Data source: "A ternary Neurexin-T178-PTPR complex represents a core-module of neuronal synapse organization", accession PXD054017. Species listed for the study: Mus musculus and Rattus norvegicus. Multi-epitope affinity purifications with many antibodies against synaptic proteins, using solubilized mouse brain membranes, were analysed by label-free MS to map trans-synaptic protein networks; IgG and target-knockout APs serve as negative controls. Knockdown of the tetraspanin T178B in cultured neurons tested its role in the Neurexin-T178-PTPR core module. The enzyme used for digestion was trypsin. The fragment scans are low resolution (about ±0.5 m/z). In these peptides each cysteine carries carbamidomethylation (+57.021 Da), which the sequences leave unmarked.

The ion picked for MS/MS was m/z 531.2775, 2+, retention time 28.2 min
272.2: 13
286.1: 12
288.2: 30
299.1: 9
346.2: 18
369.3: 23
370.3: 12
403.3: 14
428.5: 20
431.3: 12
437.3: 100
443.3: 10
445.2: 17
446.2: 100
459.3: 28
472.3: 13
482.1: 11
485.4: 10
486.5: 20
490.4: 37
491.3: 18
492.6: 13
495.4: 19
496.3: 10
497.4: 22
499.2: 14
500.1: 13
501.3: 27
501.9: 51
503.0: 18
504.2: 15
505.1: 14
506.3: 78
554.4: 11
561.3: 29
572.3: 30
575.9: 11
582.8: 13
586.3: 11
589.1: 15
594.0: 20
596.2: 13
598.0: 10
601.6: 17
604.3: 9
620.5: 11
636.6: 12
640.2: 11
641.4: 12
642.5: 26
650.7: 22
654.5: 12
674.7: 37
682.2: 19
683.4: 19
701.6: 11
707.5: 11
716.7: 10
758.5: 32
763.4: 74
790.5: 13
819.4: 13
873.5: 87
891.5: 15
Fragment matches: 286.1 b3-H2O | 346.2 y3 | 437.3 y8^2+ | 459.3 y4 | 572.3 y5 | 758.5 y7 | 873.5 y8
Likeliest peptide: STDGT[Formyl]ILAQK
Certainty: fairly high
Other candidates: -
Mods: formylation on T5 | Chemical formula: C44H76N12O18 | Monoisotopic mass: 1060.5401 Da | Precursor mass error: +0.4 ppm | Intensity explained: 21% | Backbone bonds with an ion: 5 of 9 | Precursor neutral mass: 1060.540 Da